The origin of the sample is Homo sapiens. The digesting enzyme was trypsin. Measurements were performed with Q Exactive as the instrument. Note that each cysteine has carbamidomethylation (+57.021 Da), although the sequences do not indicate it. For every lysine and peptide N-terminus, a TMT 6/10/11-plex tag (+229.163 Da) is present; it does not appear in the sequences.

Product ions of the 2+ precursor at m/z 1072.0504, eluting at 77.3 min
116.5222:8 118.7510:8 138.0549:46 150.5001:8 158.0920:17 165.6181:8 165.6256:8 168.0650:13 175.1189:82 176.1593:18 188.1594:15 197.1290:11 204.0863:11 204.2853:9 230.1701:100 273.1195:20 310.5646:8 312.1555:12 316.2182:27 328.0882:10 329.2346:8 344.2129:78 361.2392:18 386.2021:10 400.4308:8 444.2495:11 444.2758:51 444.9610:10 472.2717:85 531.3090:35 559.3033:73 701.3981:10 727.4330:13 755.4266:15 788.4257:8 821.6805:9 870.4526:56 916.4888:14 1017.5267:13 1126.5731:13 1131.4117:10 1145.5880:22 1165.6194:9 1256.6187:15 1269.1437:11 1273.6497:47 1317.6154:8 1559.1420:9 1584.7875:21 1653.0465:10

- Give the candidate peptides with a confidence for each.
  * NQSPVDQGATGASQGLLDR - 0.99

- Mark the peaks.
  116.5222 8 unassigned
118.7510 8 unassigned
138.0549 46 unassigned
150.5001 8 unassigned
158.0920 17 y1-NH3
165.6181 8 unassigned
165.6256 8 unassigned
168.0650 13 unassigned
175.1189 82 y1
176.1593 18 unassigned
188.1594 15 unassigned
197.1290 11 internal PV
204.0863 11 unassigned
204.2853 9 unassigned
230.1701 100 tag ion
273.1195 20 y2-NH3
310.5646 8 unassigned
312.1555 12 internal PVD
316.2182 27 a1
328.0882 10 unassigned
329.2346 8 unassigned
344.2129 78 b1
361.2392 18 unassigned
386.2021 10 y3-NH3
400.4308 8 unassigned
444.2495 11 unassigned
444.2758 51 a2
444.9610 10 unassigned
472.2717 85 b2
531.3090 35 a3
559.3033 73 b3
701.3981 10 y6
727.4330 13 a5
755.4266 15 b5
788.4257 8 y7
821.6805 9 unassigned
870.4526 56 b6
916.4888 14 y9
1017.5267 13 y10
1126.5731 13 b9
1131.4117 10 unassigned
1145.5880 22 y12
1165.6194 9 unassigned
1256.6187 15 y13-NH3
1269.1437 11 unassigned
1273.6497 47 y13
1317.6154 8 unassigned
1559.1420 9 unassigned
1584.7875 21 y16
1653.0465 10 unassigned